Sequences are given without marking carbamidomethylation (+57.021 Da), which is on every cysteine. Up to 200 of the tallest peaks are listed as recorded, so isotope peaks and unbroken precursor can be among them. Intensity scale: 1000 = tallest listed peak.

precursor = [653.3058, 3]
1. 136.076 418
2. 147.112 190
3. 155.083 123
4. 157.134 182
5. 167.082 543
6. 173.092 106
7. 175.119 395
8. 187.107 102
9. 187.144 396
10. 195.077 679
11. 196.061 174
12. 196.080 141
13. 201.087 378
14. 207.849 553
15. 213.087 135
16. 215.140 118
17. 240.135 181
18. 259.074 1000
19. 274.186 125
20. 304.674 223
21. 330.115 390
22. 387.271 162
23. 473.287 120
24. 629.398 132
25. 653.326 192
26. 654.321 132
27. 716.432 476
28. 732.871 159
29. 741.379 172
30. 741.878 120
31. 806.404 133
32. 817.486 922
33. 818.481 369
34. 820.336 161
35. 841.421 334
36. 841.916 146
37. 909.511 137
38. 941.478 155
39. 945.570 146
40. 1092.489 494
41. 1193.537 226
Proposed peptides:
#1 EM(ox)AEEYDEKTSELLVR: 99%
Modified residues: oxidation on M2
Mass error: -1.6 ppm
Intensity explained: 51%
Bond coverage: 9 of 15
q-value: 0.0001
Taxon: Homo sapiens
Neutral mass: 1956.896 Da
Residues the ladder does not order: E1-M2, A3-E4, E5-E8, E12-L13
Marked peaks: 175.119 (y1+) | 274.186 (y2+) | 387.271 (y3+) | 629.398 (y5+) | 716.432 (y6+) | 817.486 (y7+) | 945.570 (y8+) | 473.287 (y8++) | 741.379 (y12++) | 841.421 (y14++) | 732.871 (y12-NH3++) | 213.087 (b2-CH4SO+) | 259.074 (b2-H2O+) | 330.115 (b3-H2O+) | 173.092 (int(AE-CO)) | 201.087 (int(AE)) | 136.076 (imm. Y) | 741.878 (y12++ 13C) | 841.916 (y14++ 13C)

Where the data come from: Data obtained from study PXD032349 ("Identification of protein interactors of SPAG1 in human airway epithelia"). Sampled organism(s): Homo sapiens. The proteins had been digested by trypsin. Instrument: Q Exactive HF (fragmentation by HCD).